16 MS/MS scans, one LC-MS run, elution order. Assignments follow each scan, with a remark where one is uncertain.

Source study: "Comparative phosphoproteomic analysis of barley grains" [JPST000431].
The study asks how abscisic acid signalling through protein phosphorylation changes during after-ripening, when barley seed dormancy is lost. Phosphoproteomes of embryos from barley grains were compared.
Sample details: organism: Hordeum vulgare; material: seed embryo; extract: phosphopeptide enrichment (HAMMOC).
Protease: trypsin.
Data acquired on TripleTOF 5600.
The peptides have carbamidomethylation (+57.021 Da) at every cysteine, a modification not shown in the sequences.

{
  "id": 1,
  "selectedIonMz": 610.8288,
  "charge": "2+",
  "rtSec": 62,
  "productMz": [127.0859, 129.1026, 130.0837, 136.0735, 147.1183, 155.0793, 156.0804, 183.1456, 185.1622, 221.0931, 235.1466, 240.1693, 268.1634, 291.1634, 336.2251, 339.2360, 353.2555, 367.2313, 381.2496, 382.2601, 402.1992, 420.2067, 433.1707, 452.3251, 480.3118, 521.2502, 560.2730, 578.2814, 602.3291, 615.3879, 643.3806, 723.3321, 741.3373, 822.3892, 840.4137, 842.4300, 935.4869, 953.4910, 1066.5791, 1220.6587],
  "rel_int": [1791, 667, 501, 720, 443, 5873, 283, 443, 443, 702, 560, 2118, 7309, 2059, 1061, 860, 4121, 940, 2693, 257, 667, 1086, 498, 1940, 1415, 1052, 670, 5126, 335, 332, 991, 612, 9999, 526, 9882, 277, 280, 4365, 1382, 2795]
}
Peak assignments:
  291.16 y3+
  420.21 y4+
  521.25 y5+
  578.28 y6+
  741.34 y7+
  840.41 y8+
  953.49 y9+
  1066.58 y10+
  155.08 b2+
  268.16 b3+
  381.25 b4+
  480.31 b5+
  643.38 b6+
  129.10 y1-H2O+
  130.08 y1-NH3+
  402.20 y4-H2O+
  560.27 y6-H2O+
  723.33 y7-H2O+
  822.39 y8-H2O+
  935.49 y9-H2O+
  127.09 a2+
  240.17 a3+
  353.26 a4+
  615.39 a6+
  221.09 int. YG
  136.07 imm Y
Possible sequences:
1) GPLIVYGTEGSK, confident
Molecular formula: C55H89N13O18
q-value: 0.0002

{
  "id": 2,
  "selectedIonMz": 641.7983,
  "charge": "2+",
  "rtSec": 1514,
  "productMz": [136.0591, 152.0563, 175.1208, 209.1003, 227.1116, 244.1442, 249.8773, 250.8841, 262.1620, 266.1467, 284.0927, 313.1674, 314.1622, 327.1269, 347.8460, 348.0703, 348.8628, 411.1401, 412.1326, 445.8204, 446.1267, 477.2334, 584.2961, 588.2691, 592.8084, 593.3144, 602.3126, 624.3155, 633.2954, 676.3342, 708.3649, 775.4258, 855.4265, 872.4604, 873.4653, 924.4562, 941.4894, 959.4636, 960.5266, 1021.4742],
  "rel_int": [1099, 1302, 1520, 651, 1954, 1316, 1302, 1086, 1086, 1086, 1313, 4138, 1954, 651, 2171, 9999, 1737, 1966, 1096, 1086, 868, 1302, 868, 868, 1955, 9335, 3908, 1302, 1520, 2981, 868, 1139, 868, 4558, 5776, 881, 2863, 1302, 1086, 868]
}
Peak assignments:
  175.12 y1+
  477.23 y4+
  676.33 y6+
  872.46 y8+
  244.14 b2+
  411.14 b3+
  588.27 y5-NH3+
  855.43 y8-NH3+
  941.49 y9-H3PO4+
  227.11 b2-NH3+
  313.17 b3-H3PO4+
  708.36 b7-H3PO4+
  592.81 parent-H3PO4++
  633.30 parent-NH3++
Possible sequences:
1) SRS(+79.97)PVAQSQSR, confident
Molecular formula: C47H84N19O21P
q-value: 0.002

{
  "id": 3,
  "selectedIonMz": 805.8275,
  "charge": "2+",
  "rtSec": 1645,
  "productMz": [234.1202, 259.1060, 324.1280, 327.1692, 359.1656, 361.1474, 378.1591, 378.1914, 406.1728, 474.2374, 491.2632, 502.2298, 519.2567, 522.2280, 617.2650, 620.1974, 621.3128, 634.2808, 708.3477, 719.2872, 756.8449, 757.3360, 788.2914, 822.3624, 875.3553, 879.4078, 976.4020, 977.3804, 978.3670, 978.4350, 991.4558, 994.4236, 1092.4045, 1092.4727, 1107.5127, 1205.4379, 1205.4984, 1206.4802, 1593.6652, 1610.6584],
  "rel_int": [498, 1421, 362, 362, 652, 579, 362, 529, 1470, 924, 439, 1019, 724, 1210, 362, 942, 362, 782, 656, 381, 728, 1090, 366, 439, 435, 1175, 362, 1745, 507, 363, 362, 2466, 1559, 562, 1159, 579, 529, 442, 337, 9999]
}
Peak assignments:
  620.20 y4+
  719.29 y5+
  977.38 y8+
  1092.40 y9+
  1205.50 y10+
  259.11 b3+
  406.17 b4+
  519.26 b5+
  634.28 b6+
  991.46 b10+
  359.17 y3-H3PO4+
  522.23 y4-H3PO4+
  621.31 y5-H3PO4+
  708.35 y6-H3PO4+
  788.29 y6-H2O+
  822.36 y7-H3PO4+
  879.41 y8-H3PO4+
  994.42 y9-H3PO4+
  1107.51 y10-H3PO4+
  502.23 b5-NH3+
  617.27 b6-NH3+
  875.36 b9-NH3+
  491.26 a5+
  756.84 parent-H3PO4++
  1610.66 parent+
Possible sequences:
1) SGNFLDGNSVYDS(+79.97)R, confident
Molecular formula: C64H96N19O28P

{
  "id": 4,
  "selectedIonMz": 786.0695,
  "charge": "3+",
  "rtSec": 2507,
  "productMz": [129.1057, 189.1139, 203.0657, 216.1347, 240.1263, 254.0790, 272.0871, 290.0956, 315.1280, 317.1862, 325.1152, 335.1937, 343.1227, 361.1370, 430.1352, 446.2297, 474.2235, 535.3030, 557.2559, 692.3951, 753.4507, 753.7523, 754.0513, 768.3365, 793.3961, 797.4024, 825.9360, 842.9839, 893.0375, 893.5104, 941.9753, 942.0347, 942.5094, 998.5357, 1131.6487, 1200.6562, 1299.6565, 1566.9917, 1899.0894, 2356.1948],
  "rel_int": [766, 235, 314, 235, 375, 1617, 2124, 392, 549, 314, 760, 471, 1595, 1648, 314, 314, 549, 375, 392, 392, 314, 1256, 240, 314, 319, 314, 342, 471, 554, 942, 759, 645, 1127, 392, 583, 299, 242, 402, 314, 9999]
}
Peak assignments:
  335.19 y3+
  535.30 y5+
  793.40 y7+
  941.98 y16++
  998.54 y17++
  203.07 b2+
  290.10 b3+
  361.14 b4+
  474.22 b5+
  216.13 y2-H2O+
  317.19 y3-H2O+
  1200.66 y11-H3PO4+
  825.94 y14-H2O++
  272.09 b3-H2O+
  343.12 b4-H2O+
  557.26 b6-H2O+
  2356.19 parent+
Possible sequences:
1) DSSAITIEKLS(+79.97)PLKEETVTSK, probable
Molecular formula: C98H171N24O40P

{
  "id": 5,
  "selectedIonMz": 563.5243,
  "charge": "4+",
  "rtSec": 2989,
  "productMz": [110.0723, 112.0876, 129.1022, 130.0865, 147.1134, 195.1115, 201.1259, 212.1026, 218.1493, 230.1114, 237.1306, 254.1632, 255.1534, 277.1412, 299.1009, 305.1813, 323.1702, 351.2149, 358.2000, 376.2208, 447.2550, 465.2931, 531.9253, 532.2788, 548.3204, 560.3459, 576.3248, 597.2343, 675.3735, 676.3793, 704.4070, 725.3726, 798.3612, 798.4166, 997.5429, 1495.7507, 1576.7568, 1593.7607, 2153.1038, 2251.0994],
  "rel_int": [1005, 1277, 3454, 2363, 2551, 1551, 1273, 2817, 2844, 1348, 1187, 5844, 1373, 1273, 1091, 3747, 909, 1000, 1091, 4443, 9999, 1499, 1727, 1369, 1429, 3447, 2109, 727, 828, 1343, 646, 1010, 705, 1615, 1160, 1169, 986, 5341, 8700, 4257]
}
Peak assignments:
  147.11 y1+
  218.15 y2+
  305.18 y3+
  376.22 y4+
  447.26 y5+
  560.35 y6+
  675.37 y7+
  254.16 b2+
  351.21 b3+
  576.32 b5+
  997.54 b8+
  129.10 y1-H2O+
  130.09 y1-NH3+
  201.13 y2-NH3+
  725.37 y16-H3PO4++
  237.13 b2-NH3+
  1593.76 b16-H3PO4+
  195.11 int. PP
  323.17 int. PPQ
  110.07 imm H
  112.09 imm R-NH3
Possible sequences:
1) RPPPQQHRPS(+79.97)GGGSGDLAASAK, possible
2) RPPPQQHRPSGGGS(+79.97)GDLAASAK, possible

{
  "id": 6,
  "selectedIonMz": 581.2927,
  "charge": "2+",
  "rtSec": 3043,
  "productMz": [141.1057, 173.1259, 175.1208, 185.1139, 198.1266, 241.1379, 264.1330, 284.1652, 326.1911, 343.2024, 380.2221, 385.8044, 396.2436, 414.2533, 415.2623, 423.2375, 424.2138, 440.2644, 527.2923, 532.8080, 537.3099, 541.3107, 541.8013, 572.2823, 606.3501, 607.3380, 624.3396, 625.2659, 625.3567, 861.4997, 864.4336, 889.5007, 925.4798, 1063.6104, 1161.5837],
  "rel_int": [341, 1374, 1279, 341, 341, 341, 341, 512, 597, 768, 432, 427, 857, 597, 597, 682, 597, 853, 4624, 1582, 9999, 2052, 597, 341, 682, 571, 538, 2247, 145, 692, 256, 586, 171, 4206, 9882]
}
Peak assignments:
  175.12 y1+
  343.20 y3+
  440.26 y4+
  537.31 y5+
  625.27 b5+
  423.24 y4-NH3+
  284.17 b3-H2O+
  527.29 b5-H3PO4+
  624.34 b6-H3PO4+
  889.50 b9-H3PO4+
  173.13 a2+
  572.28 parent-H2O++
Possible sequences:
1) SITRS(+79.97)PPPAR, likely

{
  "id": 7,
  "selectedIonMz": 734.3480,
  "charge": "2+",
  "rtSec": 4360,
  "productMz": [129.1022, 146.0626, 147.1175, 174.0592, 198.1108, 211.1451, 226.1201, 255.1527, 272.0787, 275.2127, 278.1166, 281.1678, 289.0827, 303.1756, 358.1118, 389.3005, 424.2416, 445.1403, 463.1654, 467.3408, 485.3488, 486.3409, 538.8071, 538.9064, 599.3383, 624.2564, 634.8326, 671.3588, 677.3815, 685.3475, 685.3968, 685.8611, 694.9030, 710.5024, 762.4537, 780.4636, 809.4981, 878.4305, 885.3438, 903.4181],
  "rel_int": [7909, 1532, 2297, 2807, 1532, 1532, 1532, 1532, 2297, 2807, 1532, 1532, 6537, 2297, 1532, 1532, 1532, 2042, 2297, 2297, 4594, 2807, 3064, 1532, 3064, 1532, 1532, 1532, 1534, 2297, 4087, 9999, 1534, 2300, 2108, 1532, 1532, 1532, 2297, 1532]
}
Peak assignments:
  275.21 y2+
  485.35 y4+
  174.06 b1+
  289.08 b2+
  129.10 y1-H2O+
  358.11 b3-H2O+
  445.14 b4-H2O+
  146.06 a1+
  685.35 parent-H3PO4++
Possible sequences:
1) (+42.01)-MDSSKS(+79.97)PQPLKK, possible
2) (+42.01)-MDSS(+79.97)KSPQPLKK, unlikely
3) (+42.01)-MDS(+79.97)SKSPQPLKK, unlikely

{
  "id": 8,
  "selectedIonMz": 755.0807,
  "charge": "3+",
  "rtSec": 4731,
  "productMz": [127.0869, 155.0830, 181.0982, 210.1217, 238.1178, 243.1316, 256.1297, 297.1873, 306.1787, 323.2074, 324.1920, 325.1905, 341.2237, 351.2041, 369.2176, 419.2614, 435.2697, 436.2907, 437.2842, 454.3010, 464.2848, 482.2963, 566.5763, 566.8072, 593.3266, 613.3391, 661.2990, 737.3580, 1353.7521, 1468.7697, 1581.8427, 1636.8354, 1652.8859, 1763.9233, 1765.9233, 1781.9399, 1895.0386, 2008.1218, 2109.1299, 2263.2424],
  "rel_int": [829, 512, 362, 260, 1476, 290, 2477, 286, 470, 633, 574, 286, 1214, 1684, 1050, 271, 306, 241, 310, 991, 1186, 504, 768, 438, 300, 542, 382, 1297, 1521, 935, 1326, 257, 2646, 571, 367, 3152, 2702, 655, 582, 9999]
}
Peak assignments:
  369.22 y3+
  1652.89 y15+
  2008.12 y18+
  256.13 b3+
  1895.04 b18+
  238.12 b3-H2O+
  593.33 b6-H2O+
  2263.24 parent+
Possible sequences:
1) (+42.01)-GGVELLQRGRPGGPRHGQPPR, possible

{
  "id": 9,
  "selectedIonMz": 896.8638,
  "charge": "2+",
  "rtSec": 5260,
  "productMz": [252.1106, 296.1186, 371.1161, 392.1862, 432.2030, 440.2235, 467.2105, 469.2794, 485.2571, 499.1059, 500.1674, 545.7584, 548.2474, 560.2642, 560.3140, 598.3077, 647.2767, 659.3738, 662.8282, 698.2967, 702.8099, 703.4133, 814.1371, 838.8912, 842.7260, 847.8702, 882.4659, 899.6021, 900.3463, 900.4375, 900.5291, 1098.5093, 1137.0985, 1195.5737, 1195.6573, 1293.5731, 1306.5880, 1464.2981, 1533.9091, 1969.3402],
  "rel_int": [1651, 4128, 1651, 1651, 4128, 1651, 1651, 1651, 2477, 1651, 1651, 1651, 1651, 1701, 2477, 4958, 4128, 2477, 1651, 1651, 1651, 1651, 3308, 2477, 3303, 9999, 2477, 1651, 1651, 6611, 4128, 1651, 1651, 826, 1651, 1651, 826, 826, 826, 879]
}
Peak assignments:
  432.20 y3+
  659.37 y5+
  1293.57 y11+
  647.28 y11++
  371.12 b4+
  500.17 b5+
  882.47 y8-H3PO4+
  485.26 y9-H3PO4++
  1195.57 y11-H3PO4+
  598.31 y11-H3PO4++
  662.83 y12-H3PO4++
  702.81 y12-H2O++
  847.87 parent-H3PO4++
Possible sequences:
1) (-17.03)-QGSDEPESPGS(+79.97)VKPCR, likely
2) (-17.03)-QGSDEPES(+79.97)PGSVKPCR, unlikely

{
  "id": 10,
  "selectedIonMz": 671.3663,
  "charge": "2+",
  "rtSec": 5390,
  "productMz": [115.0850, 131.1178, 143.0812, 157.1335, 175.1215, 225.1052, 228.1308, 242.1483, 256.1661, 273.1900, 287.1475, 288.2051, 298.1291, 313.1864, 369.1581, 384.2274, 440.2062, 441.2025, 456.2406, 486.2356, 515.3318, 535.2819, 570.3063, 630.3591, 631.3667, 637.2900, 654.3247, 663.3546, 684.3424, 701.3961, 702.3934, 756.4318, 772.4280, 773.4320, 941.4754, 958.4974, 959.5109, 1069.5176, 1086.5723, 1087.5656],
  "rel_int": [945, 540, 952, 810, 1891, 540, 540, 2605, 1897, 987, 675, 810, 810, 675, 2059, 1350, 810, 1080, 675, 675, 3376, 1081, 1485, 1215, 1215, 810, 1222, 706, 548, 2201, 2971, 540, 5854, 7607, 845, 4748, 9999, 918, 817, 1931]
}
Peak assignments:
  175.12 y1+
  288.21 y2+
  515.33 y4+
  630.36 y5+
  701.40 y6+
  772.43 y7+
  958.50 y8+
  1086.57 y9+
  143.08 b2+
  256.17 b3+
  384.23 b4+
  570.31 b5+
  941.48 y8-NH3+
  535.28 y9-NH3++
  115.09 a2+
  242.15 int. LQ
  313.19 int. ALQ
Possible sequences:
1) AALQWAADNLLR, confident
Molecular formula: C60H96N18O17
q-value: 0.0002

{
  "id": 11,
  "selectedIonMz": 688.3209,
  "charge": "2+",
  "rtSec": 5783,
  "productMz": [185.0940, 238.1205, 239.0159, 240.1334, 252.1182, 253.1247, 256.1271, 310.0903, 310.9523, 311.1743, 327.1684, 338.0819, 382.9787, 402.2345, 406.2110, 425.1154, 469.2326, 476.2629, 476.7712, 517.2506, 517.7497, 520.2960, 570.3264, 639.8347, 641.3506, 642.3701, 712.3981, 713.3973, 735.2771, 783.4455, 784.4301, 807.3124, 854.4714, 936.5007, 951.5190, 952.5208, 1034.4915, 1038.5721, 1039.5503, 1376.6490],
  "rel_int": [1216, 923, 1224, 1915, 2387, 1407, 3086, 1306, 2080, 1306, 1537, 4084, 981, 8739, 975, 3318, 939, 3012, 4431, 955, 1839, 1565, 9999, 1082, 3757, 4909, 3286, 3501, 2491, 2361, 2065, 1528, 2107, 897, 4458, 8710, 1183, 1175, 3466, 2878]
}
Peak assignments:
  517.25 y9++
  185.09 b2+
  256.13 b3+
  238.12 b3-H2O+
  1034.49 b11-H3PO4+
  517.75 b11-H3PO4++
Possible sequences:
1) (+42.01)-AAASPPPS(+79.97)PPHPK, possible
2) (+42.01)-AAAS(+79.97)PPPSPPHPK, possible

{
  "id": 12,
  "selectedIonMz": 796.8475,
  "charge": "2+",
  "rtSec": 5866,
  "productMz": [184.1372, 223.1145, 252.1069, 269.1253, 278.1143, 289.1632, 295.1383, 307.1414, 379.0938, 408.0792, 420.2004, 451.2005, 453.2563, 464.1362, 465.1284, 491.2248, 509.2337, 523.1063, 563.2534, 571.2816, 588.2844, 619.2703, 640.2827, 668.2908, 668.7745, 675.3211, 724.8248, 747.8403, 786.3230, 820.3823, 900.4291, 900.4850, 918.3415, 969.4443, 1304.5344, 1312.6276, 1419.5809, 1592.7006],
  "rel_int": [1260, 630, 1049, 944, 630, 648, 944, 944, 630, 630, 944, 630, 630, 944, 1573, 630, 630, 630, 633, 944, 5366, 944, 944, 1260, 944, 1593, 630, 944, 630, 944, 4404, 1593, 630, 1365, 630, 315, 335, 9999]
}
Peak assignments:
  289.16 y2+
  420.20 y3+
  588.28 y5+
  675.32 y6+
  900.43 y8+
  668.29 y12++
  724.82 y13++
  1304.53 b13+
  969.44 y9-H3PO4+
  509.23 b6-NH3+
  820.38 b9-H3PO4+
  269.13 int. GPN
Possible sequences:
1) GSLGPNS(+79.97)PQSPAMNR, confident
Molecular formula: C61H102N21O25PS

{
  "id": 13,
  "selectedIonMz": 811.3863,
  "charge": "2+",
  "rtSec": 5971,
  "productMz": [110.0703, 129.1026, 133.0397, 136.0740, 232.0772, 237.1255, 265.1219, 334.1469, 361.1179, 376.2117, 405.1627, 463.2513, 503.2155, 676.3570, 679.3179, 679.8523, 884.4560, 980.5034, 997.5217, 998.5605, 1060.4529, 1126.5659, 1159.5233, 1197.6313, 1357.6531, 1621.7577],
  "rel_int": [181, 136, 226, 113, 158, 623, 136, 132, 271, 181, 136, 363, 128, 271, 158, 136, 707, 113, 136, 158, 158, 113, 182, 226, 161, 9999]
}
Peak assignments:
  376.21 y3+
  463.25 y4+
  676.36 y6+
  884.46 y8+
  1126.57 y10+
  1197.63 y11+
  1357.65 y12+
  679.32 y12++
  265.12 b2+
  1060.45 b9+
  1159.52 b10+
  129.10 y1-H2O+
  980.50 y9-NH3+
  237.13 a2+
  1621.76 parent+
  361.12 int. CAE
  110.07 imm H
  136.07 imm Y
Possible sequences:
1) TYCAEIAHNVSTQK, confident
Molecular formula: C68H108N20O24S
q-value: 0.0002

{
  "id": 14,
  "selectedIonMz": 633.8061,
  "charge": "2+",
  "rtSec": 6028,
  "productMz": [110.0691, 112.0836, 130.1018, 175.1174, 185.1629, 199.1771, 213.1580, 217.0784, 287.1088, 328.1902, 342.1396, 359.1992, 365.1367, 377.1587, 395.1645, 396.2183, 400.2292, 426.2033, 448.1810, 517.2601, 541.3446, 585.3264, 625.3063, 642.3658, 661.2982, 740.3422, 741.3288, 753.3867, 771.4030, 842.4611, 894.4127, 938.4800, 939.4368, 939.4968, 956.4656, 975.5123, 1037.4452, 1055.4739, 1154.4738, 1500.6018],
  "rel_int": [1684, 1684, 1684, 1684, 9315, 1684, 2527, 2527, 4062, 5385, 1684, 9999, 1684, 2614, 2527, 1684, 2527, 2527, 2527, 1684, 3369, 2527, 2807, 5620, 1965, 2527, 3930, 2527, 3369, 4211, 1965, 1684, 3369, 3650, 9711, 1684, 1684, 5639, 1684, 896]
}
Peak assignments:
  175.12 y1+
  359.20 y3+
  740.34 y6+
  939.44 y8+
  213.16 b2+
  328.19 b3+
  642.37 y6-H3PO4+
  956.47 y9-H3PO4+
  1037.45 y9-NH3+
  185.16 a2+
  625.31 parent-NH3++
Possible sequences:
1) LVDAQTLS(+79.97)PSR, likely
2) LVDAQT(+79.97)LSPSR, unlikely

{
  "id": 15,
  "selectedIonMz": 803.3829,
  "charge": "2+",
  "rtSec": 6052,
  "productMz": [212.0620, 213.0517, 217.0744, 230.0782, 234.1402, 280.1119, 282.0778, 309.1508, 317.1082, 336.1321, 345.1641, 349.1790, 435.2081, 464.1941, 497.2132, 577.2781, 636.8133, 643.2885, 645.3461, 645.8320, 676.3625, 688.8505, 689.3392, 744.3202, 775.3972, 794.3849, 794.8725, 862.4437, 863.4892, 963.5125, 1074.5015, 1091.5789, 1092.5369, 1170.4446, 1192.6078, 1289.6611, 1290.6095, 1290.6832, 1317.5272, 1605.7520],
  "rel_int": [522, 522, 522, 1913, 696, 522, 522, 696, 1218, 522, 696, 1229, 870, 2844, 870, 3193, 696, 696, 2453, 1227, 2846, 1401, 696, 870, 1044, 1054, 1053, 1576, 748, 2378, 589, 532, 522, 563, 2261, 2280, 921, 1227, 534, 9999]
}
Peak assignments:
  234.14 y2+
  464.19 y4+
  577.28 y5+
  676.36 y6+
  862.44 y8+
  963.51 y9+
  1091.58 y10+
  1192.61 y11+
  1289.66 y12+
  688.85 y13++
  230.08 b2+
  317.11 b3+
  744.32 b7+
  636.81 y12-NH3++
  213.05 b2-NH3+
  794.38 parent-H2O++
  794.87 parent-NH3++
Possible sequences:
1) DNSPTQTSVVIDDSK, confident
Molecular formula: C65H108N18O29
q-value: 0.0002

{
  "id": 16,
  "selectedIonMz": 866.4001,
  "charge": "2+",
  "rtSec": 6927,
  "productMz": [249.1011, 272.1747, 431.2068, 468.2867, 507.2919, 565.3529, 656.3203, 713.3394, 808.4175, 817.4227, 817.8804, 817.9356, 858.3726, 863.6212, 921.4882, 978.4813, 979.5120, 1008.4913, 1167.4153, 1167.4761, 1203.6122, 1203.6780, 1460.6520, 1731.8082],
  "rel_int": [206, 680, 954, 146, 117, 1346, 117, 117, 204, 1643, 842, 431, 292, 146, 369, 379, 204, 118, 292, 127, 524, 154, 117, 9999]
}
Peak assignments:
  272.17 y2+
  565.35 y5+
  921.49 y10+
  1203.61 y13+
  249.10 b2+
  1167.48 b12+
  1460.65 b15+
  431.21 b4-H3PO4+
  656.32 b6-H3PO4+
  713.34 b7-H3PO4+
  817.42 parent-H3PO4++
  1731.81 parent+
Possible sequences:
1) (-17.03)-QHLS(+79.97)PQGGGGGQPPVPR, probable
Molecular formula: C71H111N24O25P
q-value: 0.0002